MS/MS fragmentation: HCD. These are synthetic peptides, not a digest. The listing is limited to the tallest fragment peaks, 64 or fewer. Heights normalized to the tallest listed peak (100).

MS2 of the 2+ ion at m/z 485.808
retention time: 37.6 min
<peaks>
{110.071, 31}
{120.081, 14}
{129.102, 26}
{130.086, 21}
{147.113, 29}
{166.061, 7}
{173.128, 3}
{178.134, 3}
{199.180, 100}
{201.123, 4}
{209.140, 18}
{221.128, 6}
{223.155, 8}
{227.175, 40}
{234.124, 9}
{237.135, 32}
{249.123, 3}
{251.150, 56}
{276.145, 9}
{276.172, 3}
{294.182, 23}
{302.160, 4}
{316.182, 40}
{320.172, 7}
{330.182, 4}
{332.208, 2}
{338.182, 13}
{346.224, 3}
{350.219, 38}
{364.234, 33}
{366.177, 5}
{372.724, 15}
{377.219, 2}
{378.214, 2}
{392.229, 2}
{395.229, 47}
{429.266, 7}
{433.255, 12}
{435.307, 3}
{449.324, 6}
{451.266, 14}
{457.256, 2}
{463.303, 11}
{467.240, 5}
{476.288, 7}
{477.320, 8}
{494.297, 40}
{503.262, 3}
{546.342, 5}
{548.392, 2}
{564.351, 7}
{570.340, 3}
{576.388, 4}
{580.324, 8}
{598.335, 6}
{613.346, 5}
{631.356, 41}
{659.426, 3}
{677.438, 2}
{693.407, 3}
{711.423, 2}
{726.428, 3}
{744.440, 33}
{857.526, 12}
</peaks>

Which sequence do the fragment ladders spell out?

The precursor's neutral mass is 969.601 Da, given m/z 485.808 and charge 2+.

From a start of water plus a proton (19.018), the y ions read from the C-terminal end:
y1 147.113: +128.095 = K
y2 294.182: +147.069 = F
y3 395.229: +101.047 = T
y4 494.297: +99.068 = V
y5 631.356: +137.059 = H
y6 744.440: +113.084 = L/I
y7 857.526: +113.086 = L/I
Last y ion to MH+: 113.08 = L/I

b ions read from the N-terminal end; the starting point is a proton (1.007):
b2 227.175: +226.168 = a gap consistent with L/I + L/I
b4 477.320: +250.145 = a gap consistent with H + L/I
b5 576.388: +99.068 = V
b6 677.438: +101.050 = T
Remainder from the last b ion to MH+ minus water: 275.16 = a gap consistent with F + K

The peptide that matches is ILLHVTFK, with a calculated mass of 969.601 Da. The steps do not tell L from I, so the letters chosen there are not shown by the ladders.

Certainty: almost certain
Identified fragments: 110.071 Imm-H, 120.081 Imm-F, 129.102 y1-H2O, 130.086 y1-NH3, 147.113 y1, 173.128 internal VT-CO, 199.180 a2, 201.123 internal VT, 209.140 internal HV-CO, 221.128 internal TF-CO, 223.155 internal LH-CO, 227.175 b2, 237.135 internal HV, 249.123 internal TF, 251.150 internal LH, 276.172 y2-H2O, 294.182 y2, 316.182 y5++, 320.172 internal HVT-H2O, 338.182 internal HVT, 350.219 internal LHV, 364.234 internal LLH, 372.724 y6++, 377.219 y3-H2O, 395.229 y3, 429.266 y7++, 449.324 a4, 451.266 internal LHVT, 463.303 internal LLHV, 476.288 y4-H2O, 477.320 b4, 494.297 y4, 548.392 a5, 576.388 b5, 613.346 y5-H2O, 631.356 y5, 659.426 b6-H2O, 677.438 b6, 726.428 y6-H2O, 744.440 y6, 857.526 y7